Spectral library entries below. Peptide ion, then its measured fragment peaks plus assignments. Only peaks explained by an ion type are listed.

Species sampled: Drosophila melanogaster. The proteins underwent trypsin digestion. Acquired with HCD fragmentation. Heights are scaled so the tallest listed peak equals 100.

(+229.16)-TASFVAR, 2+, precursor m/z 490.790
112.087 [18] immonium R-NH3; 120.081 [72] immonium F; 158.092 [45] y1-NH3; 171.113 [8] internal VA; 175.119 [100] y1; 207.113 [9] internal SF-CO; 229.130 [31] y2-NH3; 230.170 [60] whole tag;
235.108 [18] internal SF; 246.156 [12] y2; 288.134 [19] internal ASF-H2O; 303.223 [14] a1; 306.145 [10] internal ASF; 328.198 [6] y3-NH3; 331.217 [18] b1; 334.176 [11] internal SFV;
345.224 [7] y3; 374.260 [7] a2; 402.255 [29] b2; 405.213 [5] internal ASFV; 461.292 [19] a3; 471.276 [20] b3-H2O; 475.266 [6] y4-NH3; 579.327 [10] y5;
608.361 [40] a4; 618.345 [16] b4-H2O; 636.355 [52] b4; 650.361 [10] y6; 707.429 [9] a5; 735.423 [10] b5
Probability: 0.95

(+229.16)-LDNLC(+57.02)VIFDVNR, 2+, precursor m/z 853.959
112.087 [7] immonium R-NH3; 120.081 [13] immonium F; 133.043 [10] immonium C(cam); 158.092 [11] y1-NH3; 175.119 [46] y1; 230.170 [100] whole tag; 272.135 [23] y2-NH3; 289.162 [6] y2;
315.260 [18] a1; 343.162 [11] internal DNL; 343.254 [10] b1; 371.204 [7] y3-NH3; 373.190 [6] internal LC(+57.02)V; 376.187 [8] internal IFD; 388.230 [54] y3; 458.281 [35] b2;
544.330 [6] a3; 572.325 [31] b3; 657.413 [8] a4; 685.408 [18] b4; 817.445 [17] a5; 845.440 [25] b5; 944.510 [6] b6
Probability: 0.99

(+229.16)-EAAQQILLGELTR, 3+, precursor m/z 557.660
112.087 [8] immonium R-NH3; 158.093 [15] y1-NH3; 159.077 [9] internal GE-CO; 171.113 [10] internal LG; 175.119 [46] y1; 187.072 [11] internal GE; 197.129 [11] internal LT-H2O; 199.181 [14] internal IL-CO;
215.139 [11] internal LT; 227.176 [9] internal IL; 230.171 [41] whole tag; 259.140 [17] y2-NH3; 276.167 [7] y2; 300.156 [18] internal LGE; 331.219 [8] a1; 359.213 [15] b1;
372.226 [7] y3-NH3; 389.251 [17] y3; 402.256 [7] a2; 413.240 [9] internal LLGE; 430.251 [51] b2; 473.294 [12] a3; 500.284 [6] y4-H2O; 501.289 [100] b3;
575.316 [76] y5; 601.354 [15] a4; 629.347 [74] b4; 688.401 [60] y6; 729.411 [14] a5; 757.406 [94] b5; 801.484 [68] y7; 870.491 [16] b6;
914.569 [15] y8
Probability: 0.99

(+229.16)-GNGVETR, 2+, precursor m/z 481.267
102.055 [8] immonium E; 112.087 [22] immonium R-NH3; 144.077 [10] internal NG-CO; 157.108 [6] y1-H2O; 158.092 [47] y1-NH3; 172.072 [14] internal NG; 175.119 [95] y1; 230.170 [48] whole tag;
258.156 [8] y2-H2O; 259.140 [25] y2-NH3; 271.140 [6] internal NGV; 276.167 [100] y2; 287.191 [18] b1; 373.240 [9] a2; 401.234 [25] b2; 405.209 [7] y3;
430.261 [21] a3; 458.256 [95] b3; 529.330 [59] a4; 557.325 [46] b4; 561.299 [5] y5; 658.317 [6] y6-NH3; 658.372 [13] a5; 686.367 [27] b5
Probability: 0.99

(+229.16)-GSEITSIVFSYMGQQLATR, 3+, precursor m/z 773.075
112.087 [15] immonium R-NH3; 120.081 [97] immonium F; 136.076 [72] immonium Y; 175.119 [60] y1; 230.171 [100] whole tag; 286.161 [12] y5-NH3^2; 347.205 [11] y3; 503.267 [40] b3;
616.351 [22] b4; 699.391 [11] b5-H2O; 716.410 [11] y6; 717.400 [21] b5; 786.420 [56] b6-H2O; 804.432 [47] b6; 899.508 [10] b7-H2O; 904.471 [18] y8;
917.517 [35] b7; 1016.589 [12] b8; 1154.571 [11] y10; 1301.639 [11] y11; 1302.638 [17] y11 isotope
Probability: 0.99